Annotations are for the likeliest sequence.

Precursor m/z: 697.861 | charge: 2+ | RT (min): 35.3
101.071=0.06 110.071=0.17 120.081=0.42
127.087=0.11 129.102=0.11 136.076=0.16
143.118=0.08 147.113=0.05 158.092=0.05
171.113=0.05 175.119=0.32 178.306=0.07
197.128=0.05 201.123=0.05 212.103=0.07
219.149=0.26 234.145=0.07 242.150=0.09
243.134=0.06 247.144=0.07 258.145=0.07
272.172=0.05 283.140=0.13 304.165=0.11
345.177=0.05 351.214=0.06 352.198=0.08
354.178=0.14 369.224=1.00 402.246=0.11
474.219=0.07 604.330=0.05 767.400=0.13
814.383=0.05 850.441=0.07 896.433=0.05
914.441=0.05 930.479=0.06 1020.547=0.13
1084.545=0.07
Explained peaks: 147.113 is y(1); 234.145 is y(2); 604.330 is y(5); 767.400 is y(6); 896.433 is y(7); 258.145 is b(3); 129.102 is y(1)-H2O; 345.177 is y(3)-H2O; 474.219 is y(4)-NH3; 101.071 is imm. Q; 136.076 is imm. Y
Best match: SGLQLEYLQESK
Conf.: strong
Modified residues: none
Molecular formula: C61H99N15O22
Theoretical neutral mass: 1393.7089 Da
Explained intensity: 18%
Backbone bonds with an ion: 6 of 11
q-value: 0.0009
Protein's organism: Scylla paramamosain
Observed mass: 1393.707 Da
Residues whose order the peaks leave open: S1-L3, Q4-L5, L8-E10

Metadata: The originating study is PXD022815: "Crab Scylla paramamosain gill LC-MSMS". This one is from Scylla paramamosain. The enzyme used for digestion was trypsin. Instrument used: Orbitrap Fusion Lumos. Fragmentation used: HCD.